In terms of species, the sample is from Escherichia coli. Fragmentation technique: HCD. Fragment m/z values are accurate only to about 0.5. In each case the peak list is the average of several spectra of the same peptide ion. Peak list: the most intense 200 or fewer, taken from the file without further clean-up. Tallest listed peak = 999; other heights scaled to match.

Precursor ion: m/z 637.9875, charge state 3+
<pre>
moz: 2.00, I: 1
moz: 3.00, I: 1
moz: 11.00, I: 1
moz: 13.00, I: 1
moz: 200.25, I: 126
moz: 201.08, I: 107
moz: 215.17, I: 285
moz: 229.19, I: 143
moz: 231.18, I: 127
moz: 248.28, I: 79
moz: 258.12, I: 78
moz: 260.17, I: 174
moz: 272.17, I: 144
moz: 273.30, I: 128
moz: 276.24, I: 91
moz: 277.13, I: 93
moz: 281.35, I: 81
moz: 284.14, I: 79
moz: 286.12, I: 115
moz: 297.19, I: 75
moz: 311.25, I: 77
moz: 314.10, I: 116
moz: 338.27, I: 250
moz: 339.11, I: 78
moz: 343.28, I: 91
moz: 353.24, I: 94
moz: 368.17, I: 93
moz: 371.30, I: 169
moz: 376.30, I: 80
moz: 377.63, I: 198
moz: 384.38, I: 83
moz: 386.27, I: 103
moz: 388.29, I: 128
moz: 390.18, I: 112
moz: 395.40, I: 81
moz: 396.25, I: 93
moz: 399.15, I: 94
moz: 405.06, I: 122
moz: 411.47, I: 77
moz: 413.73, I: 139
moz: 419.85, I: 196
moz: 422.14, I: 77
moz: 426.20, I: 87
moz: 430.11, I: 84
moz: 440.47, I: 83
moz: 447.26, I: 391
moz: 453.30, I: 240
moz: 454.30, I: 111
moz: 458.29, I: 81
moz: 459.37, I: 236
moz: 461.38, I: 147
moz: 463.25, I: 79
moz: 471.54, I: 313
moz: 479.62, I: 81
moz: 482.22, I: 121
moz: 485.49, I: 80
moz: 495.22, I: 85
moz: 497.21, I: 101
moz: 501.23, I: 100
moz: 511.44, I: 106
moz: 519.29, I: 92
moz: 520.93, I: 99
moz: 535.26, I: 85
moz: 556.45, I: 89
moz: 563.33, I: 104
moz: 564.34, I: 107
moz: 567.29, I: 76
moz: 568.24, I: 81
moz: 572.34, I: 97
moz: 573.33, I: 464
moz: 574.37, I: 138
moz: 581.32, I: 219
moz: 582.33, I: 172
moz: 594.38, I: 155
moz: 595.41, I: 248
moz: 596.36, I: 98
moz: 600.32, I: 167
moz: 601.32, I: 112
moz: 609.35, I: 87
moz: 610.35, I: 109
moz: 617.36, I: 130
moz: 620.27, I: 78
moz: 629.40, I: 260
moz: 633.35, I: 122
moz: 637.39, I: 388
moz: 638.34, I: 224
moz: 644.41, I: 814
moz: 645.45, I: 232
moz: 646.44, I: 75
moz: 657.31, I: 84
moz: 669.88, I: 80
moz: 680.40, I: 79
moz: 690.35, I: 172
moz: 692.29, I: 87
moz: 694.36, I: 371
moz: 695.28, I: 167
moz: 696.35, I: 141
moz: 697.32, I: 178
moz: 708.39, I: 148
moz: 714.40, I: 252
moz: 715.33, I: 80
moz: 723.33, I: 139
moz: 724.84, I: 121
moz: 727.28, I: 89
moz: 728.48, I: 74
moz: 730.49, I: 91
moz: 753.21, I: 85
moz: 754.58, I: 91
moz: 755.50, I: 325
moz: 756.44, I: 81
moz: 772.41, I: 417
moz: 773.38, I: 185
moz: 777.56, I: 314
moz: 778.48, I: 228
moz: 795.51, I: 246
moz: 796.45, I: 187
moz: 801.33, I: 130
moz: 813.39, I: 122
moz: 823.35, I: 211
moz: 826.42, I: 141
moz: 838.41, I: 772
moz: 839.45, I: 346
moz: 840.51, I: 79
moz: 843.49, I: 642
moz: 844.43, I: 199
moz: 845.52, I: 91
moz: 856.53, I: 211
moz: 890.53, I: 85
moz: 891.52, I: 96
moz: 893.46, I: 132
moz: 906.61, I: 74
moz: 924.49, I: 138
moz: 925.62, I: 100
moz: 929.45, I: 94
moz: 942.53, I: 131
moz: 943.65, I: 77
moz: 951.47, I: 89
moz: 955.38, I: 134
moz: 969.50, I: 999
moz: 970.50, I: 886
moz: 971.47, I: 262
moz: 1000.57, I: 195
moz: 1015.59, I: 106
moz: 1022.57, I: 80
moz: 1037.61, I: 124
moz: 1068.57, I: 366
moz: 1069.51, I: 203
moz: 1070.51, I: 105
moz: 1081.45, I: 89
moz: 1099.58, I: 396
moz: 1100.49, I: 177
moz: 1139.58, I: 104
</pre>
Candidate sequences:
1) IETHLEDMVAQAN[+0.9840]AQLK	firm
Modified residues: deamidation on N13; Explained intensity: 19%; Cleavages seen: 10 of 16; Source protein: Protein YdgA (ydgA, P77804); Location: 29-45
Peaks accounted for:
m/z 969.50: b8
m/z 838.41: b7
m/z 1068.57: b9
m/z 839.45: b7 M+1
m/z 755.50: y7-18
m/z 215.17: a2
m/z 595.41: y11^2
m/z 459.37: y4
m/z 1069.51: b9 M+1
m/z 260.17: y2
m/z 594.38: b5
m/z 723.33: b6
m/z 388.29: y3
m/z 1139.58: b10
m/z 756.44: y7-18 M+1
m/z 485.49: b8^2
m/z 669.88: b12^2